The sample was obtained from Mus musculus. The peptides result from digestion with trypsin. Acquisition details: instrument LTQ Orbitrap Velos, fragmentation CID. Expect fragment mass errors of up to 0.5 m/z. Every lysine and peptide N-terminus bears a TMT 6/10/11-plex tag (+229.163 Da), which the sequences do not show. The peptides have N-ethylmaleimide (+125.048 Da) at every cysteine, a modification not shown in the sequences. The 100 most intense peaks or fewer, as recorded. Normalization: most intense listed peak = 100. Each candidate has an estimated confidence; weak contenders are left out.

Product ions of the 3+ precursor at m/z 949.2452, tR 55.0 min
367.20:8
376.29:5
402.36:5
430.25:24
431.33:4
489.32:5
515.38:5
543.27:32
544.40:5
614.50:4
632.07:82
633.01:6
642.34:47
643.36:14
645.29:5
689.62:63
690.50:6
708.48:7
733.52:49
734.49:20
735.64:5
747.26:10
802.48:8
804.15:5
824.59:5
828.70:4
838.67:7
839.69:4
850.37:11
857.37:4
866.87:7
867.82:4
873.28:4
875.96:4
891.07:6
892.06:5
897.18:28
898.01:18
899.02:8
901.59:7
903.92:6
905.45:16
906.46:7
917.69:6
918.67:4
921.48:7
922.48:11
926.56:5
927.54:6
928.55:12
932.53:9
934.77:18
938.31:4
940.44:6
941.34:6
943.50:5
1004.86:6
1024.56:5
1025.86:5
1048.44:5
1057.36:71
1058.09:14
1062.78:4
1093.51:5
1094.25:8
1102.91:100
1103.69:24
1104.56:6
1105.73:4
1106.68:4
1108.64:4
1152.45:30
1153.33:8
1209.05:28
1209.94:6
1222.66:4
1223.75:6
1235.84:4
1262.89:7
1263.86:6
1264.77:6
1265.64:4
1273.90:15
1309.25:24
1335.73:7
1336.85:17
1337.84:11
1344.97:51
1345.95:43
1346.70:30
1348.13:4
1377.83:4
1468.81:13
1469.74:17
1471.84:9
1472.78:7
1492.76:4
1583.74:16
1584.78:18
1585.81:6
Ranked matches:
- AEIVPVTTTVLDDKGDKK - 99%
Molecular formula: C116[13C]16H225N25[15N]4O38 | Calculated monoisotopic mass: 2844.6984 Da | Precursor mass error: +5.4 ppm | Bond coverage: 9 of 17 | From protein: 3-ketoacyl-CoA thiolase A, peroxisomal (Acaa1a, Q921H8) | Protein positions: 221-238 | Protein's organism: Mus musculus | Residues whose order the peaks leave open: A1-E2, P5-L11, G15-D16
Assignments:
y1 376.29
y2 733.52
y2²⁺ 367.20
y4 905.45
y5 1262.89
y5²⁺ 632.07
y6 1377.83
y6²⁺ 689.62
y7 1492.76
y14²⁺ 1102.91
y15²⁺ 1152.45
y16²⁺ 1209.05
b2 430.25
b3 543.27
b4 642.34
b12 1468.81
b13 1583.74
b16²⁺ 1057.36
b17²⁺ 1235.84
b7-H2O 921.48
b7-NH3 922.48
b10-H2O 1222.66
b11-H2O 1335.73
a3 515.38
b2 isotope 431.33
b3 isotope 544.40
b4 isotope 643.36
y2 isotope 734.49
y4 isotope 906.46
y5 isotope 1263.86
b13 isotope 1584.78